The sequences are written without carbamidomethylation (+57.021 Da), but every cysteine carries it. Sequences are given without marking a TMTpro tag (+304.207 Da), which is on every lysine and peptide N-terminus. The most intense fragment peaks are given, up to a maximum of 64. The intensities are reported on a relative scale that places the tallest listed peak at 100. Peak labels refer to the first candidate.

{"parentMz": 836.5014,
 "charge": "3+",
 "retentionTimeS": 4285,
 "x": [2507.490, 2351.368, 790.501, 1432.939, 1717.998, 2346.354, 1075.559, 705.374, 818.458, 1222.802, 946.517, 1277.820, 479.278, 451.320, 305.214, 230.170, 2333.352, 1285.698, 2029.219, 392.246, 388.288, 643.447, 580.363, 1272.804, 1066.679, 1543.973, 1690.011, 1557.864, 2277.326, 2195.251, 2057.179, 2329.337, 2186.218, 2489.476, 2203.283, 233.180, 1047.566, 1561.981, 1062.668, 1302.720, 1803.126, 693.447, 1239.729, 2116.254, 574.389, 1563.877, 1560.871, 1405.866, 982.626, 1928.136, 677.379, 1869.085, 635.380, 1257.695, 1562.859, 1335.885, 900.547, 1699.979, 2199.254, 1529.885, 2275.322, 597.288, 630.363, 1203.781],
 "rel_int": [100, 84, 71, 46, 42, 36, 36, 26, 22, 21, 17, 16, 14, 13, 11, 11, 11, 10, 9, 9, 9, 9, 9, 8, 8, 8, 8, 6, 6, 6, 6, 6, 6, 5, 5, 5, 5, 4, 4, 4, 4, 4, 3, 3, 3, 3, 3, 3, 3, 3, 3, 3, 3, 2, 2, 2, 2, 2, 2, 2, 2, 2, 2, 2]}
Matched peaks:
| m/z | ion |
|---|---|
| 451.32 | y1+ +K |
| 580.36 | y2+ +E |
| 693.45 | y3+ +L |
| 790.50 | y4+ +P |
| 1222.80 | y5+ +K |
| 1335.89 | y6+ +I |
| 1432.94 | y7+ +P |
| 1561.98 | y8+ +E |
| 1803.13 | y10+ +IQ |
| 2029.22 | y12+ +PE |
| 2116.25 | y13+ +S |
| 392.25 | b1+ +S |
| 479.28 | b2+ +S |
| 705.37 | b4+ +PE |
| 818.46 | b5+ +I |
| 946.52 | b6+ +Q |
| 1075.56 | b7+ +E |
| 1285.70 | b9+ +PI |
| 1718.00 | b10+ +K |
| 1928.14 | b12+ +PL |
| 2057.18 | b13+ +E |
| 1543.97 | y8-H2O+ |
| 1699.98 | b10-H2O+ |
| 677.38 | a4+ |
| 1047.57 | a7+ |
| 1257.70 | a9+ |
| 1690.01 | a10+ |
| 2507.49 | p+ |
| 597.29 | int. PEIQE |
| 643.45 | int. PIK |
| 982.63 | int. PIKPLE |
| 305.21 | tag ion |
Candidate sequences:
1) SSPEIQEPIKPLEK (high)
PTMs: only the fixed ones
Elemental formula: C95[13C]21H194N20[15N]6O33
Error: -0.2 ppm
From protein: RAB11-binding protein RELCH (Relch, A0A8I5ZRA1)
Protein positions: 243-256
Taxon: Rattus norvegicus

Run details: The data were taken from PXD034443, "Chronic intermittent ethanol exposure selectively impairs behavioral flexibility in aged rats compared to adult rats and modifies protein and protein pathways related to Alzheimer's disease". Origin (species): Rattus norvegicus. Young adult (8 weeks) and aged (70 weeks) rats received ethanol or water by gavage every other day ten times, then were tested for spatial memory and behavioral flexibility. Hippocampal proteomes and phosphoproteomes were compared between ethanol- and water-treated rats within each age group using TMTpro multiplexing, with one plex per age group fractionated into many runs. Sample details: material: hippocampus; time: young adult (8 weeks old at start); tmt mix: ethanol gavage and water gavage rats; fraction: 1. Peptides were generated by digestion with trypsin. The peptides were measured on Q Exactive HF.